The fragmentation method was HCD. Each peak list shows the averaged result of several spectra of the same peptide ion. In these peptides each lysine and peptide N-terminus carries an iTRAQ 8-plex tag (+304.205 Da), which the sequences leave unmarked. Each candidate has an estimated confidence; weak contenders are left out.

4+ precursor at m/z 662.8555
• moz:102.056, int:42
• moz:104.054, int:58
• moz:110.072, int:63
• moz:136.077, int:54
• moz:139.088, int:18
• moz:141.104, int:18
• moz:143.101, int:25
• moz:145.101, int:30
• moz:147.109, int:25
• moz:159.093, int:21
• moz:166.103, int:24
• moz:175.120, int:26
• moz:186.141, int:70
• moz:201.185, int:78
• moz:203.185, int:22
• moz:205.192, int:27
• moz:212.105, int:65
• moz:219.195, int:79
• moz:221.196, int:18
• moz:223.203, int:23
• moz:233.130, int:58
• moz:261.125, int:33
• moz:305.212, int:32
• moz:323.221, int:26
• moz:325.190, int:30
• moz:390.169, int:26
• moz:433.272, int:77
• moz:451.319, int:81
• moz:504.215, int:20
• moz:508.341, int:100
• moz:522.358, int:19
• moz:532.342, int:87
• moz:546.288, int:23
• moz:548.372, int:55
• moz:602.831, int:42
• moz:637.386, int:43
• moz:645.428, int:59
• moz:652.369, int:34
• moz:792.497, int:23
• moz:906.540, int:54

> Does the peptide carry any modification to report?
Negative.

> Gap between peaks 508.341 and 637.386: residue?
The observed gap, 129.045, agrees with the residue mass of glutamate (E), 129.043.

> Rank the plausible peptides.
QVIFNPNLFPYENMEGK 0.99

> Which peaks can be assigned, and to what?
451.319	y1
508.341	y2
637.386	y3
433.272	b1
532.342	b2
645.428	b3
792.497	b4
906.540	b5
325.190	PNL internal
390.169	PYE internal
504.215	PYEN internal
102.056	imm. E
104.054	imm. M
136.077	imm. Y
305.212	tag ion

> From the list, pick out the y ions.
y1, y2 and y3.